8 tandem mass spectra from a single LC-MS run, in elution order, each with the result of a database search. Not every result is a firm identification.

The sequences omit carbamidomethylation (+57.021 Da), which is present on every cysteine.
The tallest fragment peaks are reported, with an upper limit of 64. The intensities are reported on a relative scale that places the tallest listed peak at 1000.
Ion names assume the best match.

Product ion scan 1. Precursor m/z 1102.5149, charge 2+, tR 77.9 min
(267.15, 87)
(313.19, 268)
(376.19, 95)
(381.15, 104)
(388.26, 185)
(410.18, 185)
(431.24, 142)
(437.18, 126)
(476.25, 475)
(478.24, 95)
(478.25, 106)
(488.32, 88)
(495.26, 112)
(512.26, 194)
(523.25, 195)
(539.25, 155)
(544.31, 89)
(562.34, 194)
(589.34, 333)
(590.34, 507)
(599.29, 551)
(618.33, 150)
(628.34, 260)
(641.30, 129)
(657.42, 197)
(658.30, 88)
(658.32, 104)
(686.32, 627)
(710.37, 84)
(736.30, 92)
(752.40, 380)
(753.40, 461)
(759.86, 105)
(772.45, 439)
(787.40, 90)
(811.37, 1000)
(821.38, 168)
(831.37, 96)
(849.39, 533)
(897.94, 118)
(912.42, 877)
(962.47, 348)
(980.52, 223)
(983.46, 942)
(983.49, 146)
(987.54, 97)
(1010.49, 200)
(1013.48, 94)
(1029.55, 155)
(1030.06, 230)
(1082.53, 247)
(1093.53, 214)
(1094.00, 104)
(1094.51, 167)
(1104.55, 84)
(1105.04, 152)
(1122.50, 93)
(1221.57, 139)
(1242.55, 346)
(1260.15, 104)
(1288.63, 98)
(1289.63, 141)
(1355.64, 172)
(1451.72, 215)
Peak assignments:
y4 512.26
y5 599.29
y7 811.37
y8 912.42
y9 983.46
y10 1082.53
y11 1242.55
y12 1355.64
y13++ 759.86
y15++ 897.94
b3 410.18
b4 523.25
b5 686.32
b6 849.39
b7 962.47
b8 1122.50
b9 1221.57
b6-H2O 831.37
a2 267.15
a5 658.32
a6 821.38
a8 1094.51
parent-NH3++ 1094.00
int FDI 376.19
int YLC 437.18
int FDIY 539.25
ID: FFDIYYLCVATPDSHAER (almost certain, 99%)
Molecular formula: C101H142N24O30S
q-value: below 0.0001

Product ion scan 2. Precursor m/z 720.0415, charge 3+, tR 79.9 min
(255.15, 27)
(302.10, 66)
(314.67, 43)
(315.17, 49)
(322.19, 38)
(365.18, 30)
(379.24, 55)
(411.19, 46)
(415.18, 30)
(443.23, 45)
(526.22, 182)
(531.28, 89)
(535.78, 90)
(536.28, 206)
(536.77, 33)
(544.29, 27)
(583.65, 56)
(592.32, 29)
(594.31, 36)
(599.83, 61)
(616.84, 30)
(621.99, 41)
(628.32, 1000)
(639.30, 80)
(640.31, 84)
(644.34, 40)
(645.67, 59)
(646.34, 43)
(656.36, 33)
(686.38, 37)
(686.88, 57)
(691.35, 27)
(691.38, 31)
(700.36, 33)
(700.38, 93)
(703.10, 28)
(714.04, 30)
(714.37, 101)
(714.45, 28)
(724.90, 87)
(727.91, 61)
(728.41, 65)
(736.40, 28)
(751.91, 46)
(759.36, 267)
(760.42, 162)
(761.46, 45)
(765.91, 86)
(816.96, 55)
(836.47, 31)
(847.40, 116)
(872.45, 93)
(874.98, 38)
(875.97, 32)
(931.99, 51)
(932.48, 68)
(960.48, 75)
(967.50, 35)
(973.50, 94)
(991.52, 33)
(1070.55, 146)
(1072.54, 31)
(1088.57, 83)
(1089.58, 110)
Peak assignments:
y4 531.28
y5 628.32
y5++ 314.67
y6 759.36
y7 872.45
y8 973.50
y9 1070.55
y9++ 535.78
y10++ 599.83
y11++ 656.36
y12++ 724.90
y13++ 760.42
y14++ 816.96
y16++ 931.99
y17++ 967.50
b4 411.19
b5 526.22
b6 639.30
b8 847.40
b9 960.48
b10 1088.57
b13++ 700.38
b14++ 765.91
y2-NH3 255.15
y13-NH3++ 751.91
b10-NH3++ 536.28
b13-H2O++ 691.38
a9 932.48
parent-H2O+++ 714.04
parent-NH3+++ 714.37
int ADD 302.10
int LAH 322.19
int HLK 379.24
int LADD 415.18
int PTLM 443.23
b10 M+1 1089.58
ID: (pyro)-QLADDLAHLKPTLMPCVPR (almost certain, 99%)
Molecular formula: C95H156N26O27S2
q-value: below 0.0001

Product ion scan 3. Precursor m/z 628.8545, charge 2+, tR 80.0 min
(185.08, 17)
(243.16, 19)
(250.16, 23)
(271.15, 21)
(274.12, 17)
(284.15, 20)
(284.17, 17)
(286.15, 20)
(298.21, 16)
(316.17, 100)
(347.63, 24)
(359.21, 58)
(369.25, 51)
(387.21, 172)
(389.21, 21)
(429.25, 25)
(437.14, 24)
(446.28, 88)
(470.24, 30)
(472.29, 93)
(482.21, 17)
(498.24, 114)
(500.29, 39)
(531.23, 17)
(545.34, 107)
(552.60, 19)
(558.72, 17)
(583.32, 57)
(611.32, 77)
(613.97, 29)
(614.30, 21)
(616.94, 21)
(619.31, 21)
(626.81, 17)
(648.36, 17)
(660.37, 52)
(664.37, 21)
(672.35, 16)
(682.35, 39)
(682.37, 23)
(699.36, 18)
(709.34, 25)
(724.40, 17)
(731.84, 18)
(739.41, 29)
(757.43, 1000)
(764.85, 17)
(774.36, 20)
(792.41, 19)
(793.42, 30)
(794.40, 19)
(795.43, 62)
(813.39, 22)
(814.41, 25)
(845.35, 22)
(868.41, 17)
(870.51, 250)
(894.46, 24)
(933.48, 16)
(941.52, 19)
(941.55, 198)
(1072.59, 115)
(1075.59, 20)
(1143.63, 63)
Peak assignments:
y3 446.28
y4 545.34
y5 660.37
y6 757.43
y7 870.51
y8 941.55
y9 1072.59
y10 1143.63
b3 316.17
b4 387.21
b5 500.29
y3-NH3 429.25
y6-H2O 739.41
a4 359.21
a5 472.29
int VW 286.15
int PDVW 498.24
int PDVWI 611.32
ID: LAMAIPDVWIK (almost certain, 99%)
Molecular formula: C60H97N13O14S
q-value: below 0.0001

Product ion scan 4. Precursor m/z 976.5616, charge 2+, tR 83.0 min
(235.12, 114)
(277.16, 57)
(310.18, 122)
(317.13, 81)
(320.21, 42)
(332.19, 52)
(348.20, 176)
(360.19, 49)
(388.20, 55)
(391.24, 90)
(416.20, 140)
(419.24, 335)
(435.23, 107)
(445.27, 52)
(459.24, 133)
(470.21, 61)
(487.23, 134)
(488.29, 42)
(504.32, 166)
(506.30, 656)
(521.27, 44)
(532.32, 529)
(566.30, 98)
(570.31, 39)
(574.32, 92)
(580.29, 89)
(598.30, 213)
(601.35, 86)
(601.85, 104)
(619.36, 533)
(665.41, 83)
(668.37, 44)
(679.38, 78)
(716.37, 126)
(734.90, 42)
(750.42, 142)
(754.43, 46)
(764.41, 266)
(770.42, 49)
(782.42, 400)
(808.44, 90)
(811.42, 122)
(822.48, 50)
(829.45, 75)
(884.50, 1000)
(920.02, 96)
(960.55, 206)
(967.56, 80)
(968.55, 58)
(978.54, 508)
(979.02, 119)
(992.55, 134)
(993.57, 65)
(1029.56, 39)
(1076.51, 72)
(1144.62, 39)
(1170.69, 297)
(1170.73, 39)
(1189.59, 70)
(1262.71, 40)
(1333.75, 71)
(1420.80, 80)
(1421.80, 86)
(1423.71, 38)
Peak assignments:
y2 310.18
y4 506.30
y6 750.42
y8 960.55
y10 1170.69
y12 1420.80
y15++ 884.50
y16++ 920.02
b4 419.24
b5 532.32
b6 619.36
b7 782.42
b9 992.55
b11++ 601.85
b12 1333.75
b6-H2O 601.35
b7-H2O 764.41
a4 391.24
a7 754.43
parent-H2O++ 967.56
int PH 235.12
int PVY 360.19
int PHLS 435.23
int PHLSY 598.30
int PLPIML 665.41
y12 M+1 1421.80
ID: IAPHLSYPLPIMLPVYK (almost certain, 99%)
Molecular formula: C96H150N20O21S
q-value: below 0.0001

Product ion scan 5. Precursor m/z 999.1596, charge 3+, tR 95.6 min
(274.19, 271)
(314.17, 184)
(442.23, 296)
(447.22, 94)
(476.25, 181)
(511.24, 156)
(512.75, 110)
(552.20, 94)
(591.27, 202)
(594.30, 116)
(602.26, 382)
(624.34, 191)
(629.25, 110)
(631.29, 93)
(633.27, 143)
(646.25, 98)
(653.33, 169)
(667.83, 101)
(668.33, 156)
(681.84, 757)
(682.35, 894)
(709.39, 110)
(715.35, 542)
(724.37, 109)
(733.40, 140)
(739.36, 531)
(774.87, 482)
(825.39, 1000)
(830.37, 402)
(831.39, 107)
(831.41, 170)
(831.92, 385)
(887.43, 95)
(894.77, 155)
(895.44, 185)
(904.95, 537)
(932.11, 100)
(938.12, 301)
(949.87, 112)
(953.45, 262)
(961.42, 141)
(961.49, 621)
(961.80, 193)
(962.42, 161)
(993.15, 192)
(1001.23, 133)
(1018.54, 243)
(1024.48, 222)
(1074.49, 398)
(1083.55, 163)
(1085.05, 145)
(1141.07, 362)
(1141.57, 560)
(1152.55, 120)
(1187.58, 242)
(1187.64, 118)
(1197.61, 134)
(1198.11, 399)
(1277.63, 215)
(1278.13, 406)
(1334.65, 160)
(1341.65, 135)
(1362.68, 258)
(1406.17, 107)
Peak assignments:
y2 274.19
y4 476.25
y5 591.27
y7 825.39
y8 953.45
y9 1024.48
y9++ 512.75
y10 1152.55
y12 1362.68
y12++ 681.84
y13++ 739.36
y14++ 774.87
y15++ 831.41
y16++ 904.95
y17++ 961.49
y19++ 1083.55
y20++ 1141.07
y21++ 1197.61
y22++ 1277.63
y23++ 1341.65
y23+++ 894.77
y24++ 1406.17
b3 314.17
b4 442.23
b5 602.26
b6 715.35
b7 830.37
b8 961.42
b9 1074.49
b10 1187.58
b11 1334.65
parent-H2O+++ 993.15
int FLAD 447.22
int PHDSD 552.20
y12++ M+1 682.35
b8 M+1 962.42
y20++ M+1 1141.57
y22++ M+1 1278.13
ID: IAEQCIDMLIFLADPLQAQPHDSDVR (almost certain, 99%)
Molecular formula: C130H207N35O42S2
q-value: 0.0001

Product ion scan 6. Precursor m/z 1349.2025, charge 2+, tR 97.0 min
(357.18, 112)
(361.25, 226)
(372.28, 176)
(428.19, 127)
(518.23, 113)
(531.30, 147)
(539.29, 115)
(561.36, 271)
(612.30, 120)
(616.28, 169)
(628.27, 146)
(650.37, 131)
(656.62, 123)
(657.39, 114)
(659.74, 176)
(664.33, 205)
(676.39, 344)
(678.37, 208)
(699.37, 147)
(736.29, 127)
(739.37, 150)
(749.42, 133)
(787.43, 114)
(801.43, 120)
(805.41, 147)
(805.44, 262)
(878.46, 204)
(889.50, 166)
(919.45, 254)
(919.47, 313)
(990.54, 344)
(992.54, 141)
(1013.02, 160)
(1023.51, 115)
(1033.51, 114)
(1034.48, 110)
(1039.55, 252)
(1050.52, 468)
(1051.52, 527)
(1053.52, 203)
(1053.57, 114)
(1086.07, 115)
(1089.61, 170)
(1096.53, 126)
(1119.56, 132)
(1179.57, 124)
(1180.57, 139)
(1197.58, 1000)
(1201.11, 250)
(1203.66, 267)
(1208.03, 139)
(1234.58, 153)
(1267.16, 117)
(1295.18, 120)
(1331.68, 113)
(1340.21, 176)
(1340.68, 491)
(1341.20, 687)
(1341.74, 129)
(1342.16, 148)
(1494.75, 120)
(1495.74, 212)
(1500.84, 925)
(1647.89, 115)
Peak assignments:
y3 361.25
y5 561.36
y6 676.39
y8 889.50
y9 990.54
y10 1089.61
y11 1203.66
y14 1500.84
y15 1647.89
b7 805.44
b8 919.47
b9 1050.52
b10 1197.58
b13 1494.75
y12-NH3++ 650.37
b7-H2O 787.43
b10-H2O 1179.57
b10-NH3 1180.57
parent-H2O++ 1340.21
parent-NH3++ 1340.68
b9 M+1 1051.52
b13 M+1 1495.74
ID: LIATMFQNMFPSINVTNVDLSTIK (highly likely, 90%)
Molecular formula: C121H197N29O36S2
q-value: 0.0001

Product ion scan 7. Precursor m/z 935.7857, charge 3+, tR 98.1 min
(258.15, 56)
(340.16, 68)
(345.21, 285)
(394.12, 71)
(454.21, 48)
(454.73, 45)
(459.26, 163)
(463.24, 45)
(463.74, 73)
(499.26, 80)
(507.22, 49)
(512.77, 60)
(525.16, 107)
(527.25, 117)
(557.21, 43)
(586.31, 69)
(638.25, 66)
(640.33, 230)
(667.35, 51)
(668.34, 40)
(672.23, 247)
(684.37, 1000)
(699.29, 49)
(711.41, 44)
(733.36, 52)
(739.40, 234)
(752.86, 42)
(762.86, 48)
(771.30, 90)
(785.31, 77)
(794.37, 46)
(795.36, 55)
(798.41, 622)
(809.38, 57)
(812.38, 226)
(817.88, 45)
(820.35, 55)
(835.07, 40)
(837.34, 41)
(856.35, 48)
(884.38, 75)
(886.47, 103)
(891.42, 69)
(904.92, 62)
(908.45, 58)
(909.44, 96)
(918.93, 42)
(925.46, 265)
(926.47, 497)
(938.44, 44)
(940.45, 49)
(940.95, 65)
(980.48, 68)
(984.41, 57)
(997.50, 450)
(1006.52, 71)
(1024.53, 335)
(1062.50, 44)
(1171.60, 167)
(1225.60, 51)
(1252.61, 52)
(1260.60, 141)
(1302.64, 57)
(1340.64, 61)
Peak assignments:
y8 1024.53
y8++ 512.77
b6 684.37
b7 798.41
b10 1171.60
b10++ 586.31
b11 1302.64
b14++ 817.88
b15++ 891.42
y8-H2O 1006.52
b6-NH3 667.35
b8-H2O 909.44
b14-NH3++ 809.38
ID: ALRTQNNEMIMKM(ox)GFFLHDLHDK (less likely, 35%); DIPLVEQQTFYCTLFNLM(ox)GTQIGT (less likely, 20%)
The evidence is split between these peptides.

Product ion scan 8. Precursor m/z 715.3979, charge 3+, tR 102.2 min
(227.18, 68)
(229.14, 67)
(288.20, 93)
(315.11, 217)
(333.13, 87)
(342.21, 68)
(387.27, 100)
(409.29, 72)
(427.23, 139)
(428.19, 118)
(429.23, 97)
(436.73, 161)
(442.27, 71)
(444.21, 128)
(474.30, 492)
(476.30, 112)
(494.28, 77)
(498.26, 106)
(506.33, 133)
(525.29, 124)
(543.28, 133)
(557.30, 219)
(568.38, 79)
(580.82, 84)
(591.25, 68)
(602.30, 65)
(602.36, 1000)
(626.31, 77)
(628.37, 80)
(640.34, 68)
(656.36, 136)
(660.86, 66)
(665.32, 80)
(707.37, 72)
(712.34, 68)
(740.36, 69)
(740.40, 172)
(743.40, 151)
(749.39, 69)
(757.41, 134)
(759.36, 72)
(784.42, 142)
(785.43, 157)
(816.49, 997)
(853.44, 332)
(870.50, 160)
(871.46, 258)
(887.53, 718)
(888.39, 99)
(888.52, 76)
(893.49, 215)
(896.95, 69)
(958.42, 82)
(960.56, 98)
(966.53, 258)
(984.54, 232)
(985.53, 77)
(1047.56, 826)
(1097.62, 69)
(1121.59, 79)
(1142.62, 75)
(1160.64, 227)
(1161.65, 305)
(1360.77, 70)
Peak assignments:
y2 288.20
y3 387.27
y4 474.30
y5 602.36
y7 816.49
y8 887.53
y9 1047.56
y10 1160.64
y10++ 580.82
y12 1360.77
b5 543.28
b6 656.36
b7 784.42
b8 871.46
b9 984.54
b10 1097.62
y4-NH3++ 229.14
y8-NH3 870.50
y11-H2O++ 628.37
y16-H2O++ 893.49
b8-H2O 853.44
b9-H2O 966.53
int LL 227.18
int CAT 333.13
int ISDL 429.23
int LQSL 442.27
int QISD 444.21
y10 M+1 1161.65
ID: VQISDLQSLLCATLQSVLR (almost certain, 99%)
Molecular formula: C92H162N26O30S
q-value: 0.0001

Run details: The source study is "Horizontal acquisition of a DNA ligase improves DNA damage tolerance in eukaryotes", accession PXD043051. Sample species: Adineta vaga. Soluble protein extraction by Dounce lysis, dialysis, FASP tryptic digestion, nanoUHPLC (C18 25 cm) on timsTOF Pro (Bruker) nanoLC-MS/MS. Recorded for this sample: material: whole animal soluble protein extract. The proteins had been digested by trypsin. Measurements were performed with timsTOF Pro as the instrument.